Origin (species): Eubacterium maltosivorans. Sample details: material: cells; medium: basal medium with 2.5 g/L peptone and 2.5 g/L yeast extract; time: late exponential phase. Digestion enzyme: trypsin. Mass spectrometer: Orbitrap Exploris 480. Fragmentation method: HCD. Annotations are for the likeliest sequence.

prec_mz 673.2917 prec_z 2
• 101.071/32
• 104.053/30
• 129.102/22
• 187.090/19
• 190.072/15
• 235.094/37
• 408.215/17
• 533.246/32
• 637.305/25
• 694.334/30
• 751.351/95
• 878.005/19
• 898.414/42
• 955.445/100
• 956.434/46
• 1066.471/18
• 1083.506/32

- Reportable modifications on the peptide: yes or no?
  No, none to report.

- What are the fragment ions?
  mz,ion
637.305,y6
694.334,y7 +G
751.351,y8 +G
898.414,y9 +F
955.445,y10 +G
1083.506,y11 +Q
1066.471,y11-NH3
533.246,y11-H2O++
235.094,a2
101.071,imm(Q)
104.053,imm(M)

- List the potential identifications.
  1. MMQGFGGGFNSGR (confident)